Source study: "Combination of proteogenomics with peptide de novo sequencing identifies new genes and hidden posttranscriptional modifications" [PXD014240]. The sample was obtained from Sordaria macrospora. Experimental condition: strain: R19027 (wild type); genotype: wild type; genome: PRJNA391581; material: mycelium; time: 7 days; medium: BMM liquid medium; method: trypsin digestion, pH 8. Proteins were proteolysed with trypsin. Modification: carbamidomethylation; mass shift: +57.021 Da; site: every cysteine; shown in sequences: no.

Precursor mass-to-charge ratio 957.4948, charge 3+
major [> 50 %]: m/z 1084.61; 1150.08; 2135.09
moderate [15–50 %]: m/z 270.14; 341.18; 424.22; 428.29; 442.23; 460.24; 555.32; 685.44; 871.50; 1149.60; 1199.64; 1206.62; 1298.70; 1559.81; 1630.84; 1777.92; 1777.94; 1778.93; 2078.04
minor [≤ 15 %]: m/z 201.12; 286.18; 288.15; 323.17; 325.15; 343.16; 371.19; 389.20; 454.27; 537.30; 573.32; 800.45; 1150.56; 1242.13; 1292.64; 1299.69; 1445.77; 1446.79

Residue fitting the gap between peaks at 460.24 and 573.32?
The spacing comes out at 113.08. That corresponds to leucine or isoleucine (L/I), residue mass 113.08.

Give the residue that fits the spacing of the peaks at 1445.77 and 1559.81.
The step is 114.04; asparagine (N) has residue mass 114.04 and matches it.

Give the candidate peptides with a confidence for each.
TSVTALYGSNVFANFVDNVADRTPALK 0.99

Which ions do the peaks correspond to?
y20 2135.09 | y10 1084.61 | y15 1630.84 | y14 1559.81 | b3-H2O 270.14 | b5-H2O 442.23 | y6 685.44 | y16 isotope 1778.93 | y11 1199.64 | y8 871.50 | y4 428.29 | y21^2+ 1149.60 | y16 1777.92 | b6-H2O 555.32 | y19 2078.04 | b5 460.24 | y12 1298.70 | y13 1445.77 | b4-H2O 371.19 | internal TAL 286.18 | y7 800.45 | b6 573.32 | b4 389.20 | b3 288.15

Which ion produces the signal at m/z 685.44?
At m/z 685.44: y6, corresponding to the last 6 residues (RTPALK), charge 1+.

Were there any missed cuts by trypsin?
Cleavage did not occur after R22; the total is 1.

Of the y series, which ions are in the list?
y4, y6, y7, y8, y10, y11, y12, y13, y14, y15, y16, y19, y20 and y21.

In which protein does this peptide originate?
tyrosinase (SMACR_01459, A0A8S8ZTB1), residues 470 to 496.